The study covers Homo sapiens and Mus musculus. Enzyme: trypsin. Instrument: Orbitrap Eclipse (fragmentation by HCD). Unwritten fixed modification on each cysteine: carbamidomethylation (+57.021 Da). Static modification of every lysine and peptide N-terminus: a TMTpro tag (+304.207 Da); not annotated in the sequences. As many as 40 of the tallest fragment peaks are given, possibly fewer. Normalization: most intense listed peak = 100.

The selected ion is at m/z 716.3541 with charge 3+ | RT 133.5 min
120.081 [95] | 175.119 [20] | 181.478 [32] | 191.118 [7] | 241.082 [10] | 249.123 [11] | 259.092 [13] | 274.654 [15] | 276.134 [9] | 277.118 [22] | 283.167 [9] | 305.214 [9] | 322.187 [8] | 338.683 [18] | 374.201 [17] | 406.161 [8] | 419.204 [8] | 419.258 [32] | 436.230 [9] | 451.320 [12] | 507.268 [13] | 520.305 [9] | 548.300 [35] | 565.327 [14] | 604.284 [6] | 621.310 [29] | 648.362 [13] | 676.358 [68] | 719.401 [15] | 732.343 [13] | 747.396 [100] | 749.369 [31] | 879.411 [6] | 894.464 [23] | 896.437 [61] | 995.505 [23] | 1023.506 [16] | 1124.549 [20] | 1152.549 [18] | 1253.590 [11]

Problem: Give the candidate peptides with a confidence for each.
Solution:
#1 NEQAFEEVFQNANFR: 0.99

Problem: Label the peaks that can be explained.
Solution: 120.08 immonium F, 175.12 y(1), 241.08 int EE-H2O, 249.12 int FE-CO, 259.09 int EE, 276.13 int FQ, 277.12 int FE, 305.21 cleaved tag, 322.19 y(2), 406.16 int FEE, 419.20 y(3)-NH3, 419.26 b(1), 436.23 y(3), 507.27 y(4), 520.31 a(2), 548.30 b(2), 604.28 y(5)-NH3, 621.31 y(5), 648.36 a(3), 676.36 b(3), 719.40 a(4), 732.34 y(6)-NH3, 747.40 b(4), 749.37 y(6), 879.41 y(7)-NH3, 894.46 b(5), 896.44 y(7), 995.51 y(8), 1023.51 b(6), 1124.55 y(9), 1152.55 b(7), 1253.59 y(10)

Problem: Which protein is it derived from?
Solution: Replication protein A 70 kDa DNA-binding subunit (RPA1, P27694, Homo sapiens), residues 554 to 568; number of other genes with the same peptide: 1.

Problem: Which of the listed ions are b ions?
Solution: b1, b2, b3, b4, b5, b6 and b7.

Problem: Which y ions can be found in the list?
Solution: y1, y2, y3, y4, y5, y6, y7, y8, y9 and y10.